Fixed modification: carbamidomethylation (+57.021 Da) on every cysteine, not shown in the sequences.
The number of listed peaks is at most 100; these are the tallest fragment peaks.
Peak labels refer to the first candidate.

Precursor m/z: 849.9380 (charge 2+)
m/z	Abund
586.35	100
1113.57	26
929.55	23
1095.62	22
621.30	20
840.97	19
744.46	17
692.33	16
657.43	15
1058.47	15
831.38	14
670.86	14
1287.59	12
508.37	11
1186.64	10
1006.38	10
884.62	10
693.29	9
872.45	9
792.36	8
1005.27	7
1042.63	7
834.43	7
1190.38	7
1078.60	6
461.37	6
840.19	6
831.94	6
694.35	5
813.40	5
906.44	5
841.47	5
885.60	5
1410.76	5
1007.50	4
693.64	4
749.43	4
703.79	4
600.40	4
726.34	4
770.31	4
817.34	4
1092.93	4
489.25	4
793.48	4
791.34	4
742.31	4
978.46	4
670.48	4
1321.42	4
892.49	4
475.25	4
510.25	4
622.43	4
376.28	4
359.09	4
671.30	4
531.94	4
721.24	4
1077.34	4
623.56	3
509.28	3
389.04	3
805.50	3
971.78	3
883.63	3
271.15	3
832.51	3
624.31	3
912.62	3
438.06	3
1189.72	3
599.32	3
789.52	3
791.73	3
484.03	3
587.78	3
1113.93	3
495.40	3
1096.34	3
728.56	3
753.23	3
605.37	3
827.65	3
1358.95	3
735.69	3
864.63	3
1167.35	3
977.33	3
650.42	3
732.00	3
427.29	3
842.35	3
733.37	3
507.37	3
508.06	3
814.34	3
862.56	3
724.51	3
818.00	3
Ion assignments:
271.15: y2-H2O
489.25: y4
495.40: b6-H2O
586.35: y5
657.43: y6
670.86: y13-H2O²⁺
744.46: y7
840.97: prec-H2O²⁺
872.45: y8
929.55: y9
1042.63: b11
1058.47: y10
1095.62: b12-H2O
1113.57: b12
1186.64: y11
1287.59: y12
1410.76: b15
Ranking:
1. LGLGATQEGQSAPSLNR: very strong, 99%
Molecular formula: C70H119N23O26 | Precursor error: -4.8 ppm | Bond coverage: 10 of 16 | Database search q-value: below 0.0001 | Organism: Prymnesium parvum | Residues the ladder does not order: L1-A5, S14-L15, N16-R17

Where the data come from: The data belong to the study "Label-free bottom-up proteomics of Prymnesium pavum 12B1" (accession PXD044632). The sample is from Prymnesium parvum. Sample details: strain: 12B1; material: lyophilized cell pellet; extract: tryptic peptides (urea/SDS lysate). Proteolysis: trypsin. The instrument was Orbitrap Fusion, and the fragmentation method was CID. MS2 resolution: low (0.5 m/z tolerance).